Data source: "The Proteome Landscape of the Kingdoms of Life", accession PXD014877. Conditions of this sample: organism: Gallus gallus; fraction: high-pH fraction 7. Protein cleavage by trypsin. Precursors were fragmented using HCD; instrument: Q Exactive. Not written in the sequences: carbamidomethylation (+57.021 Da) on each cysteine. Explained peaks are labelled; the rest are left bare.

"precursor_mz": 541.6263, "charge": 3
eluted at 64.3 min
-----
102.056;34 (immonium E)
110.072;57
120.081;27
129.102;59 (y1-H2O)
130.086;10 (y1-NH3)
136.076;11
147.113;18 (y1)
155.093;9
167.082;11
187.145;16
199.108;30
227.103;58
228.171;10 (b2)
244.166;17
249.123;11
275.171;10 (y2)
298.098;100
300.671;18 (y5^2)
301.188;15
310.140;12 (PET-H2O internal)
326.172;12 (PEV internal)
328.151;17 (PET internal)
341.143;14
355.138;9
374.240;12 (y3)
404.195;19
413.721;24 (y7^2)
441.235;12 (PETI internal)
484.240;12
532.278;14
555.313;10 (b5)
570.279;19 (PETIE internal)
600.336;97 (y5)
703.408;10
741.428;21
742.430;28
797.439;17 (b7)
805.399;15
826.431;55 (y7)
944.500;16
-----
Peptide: VKPETIEPEPEVQK
Estimated confidence: confident, 99%
Next best: none found
Mods: none
Calculated mass: 1621.8563 Da
Precursor mass error: +0.5 ppm
Matched intensity: 46%
Taxon: Gallus gallus
Observed mass: 1621.857 Da
Order not fixed by the main ion series: V1-K2, P3-T5, I6-E7, P8-E9, P10-E11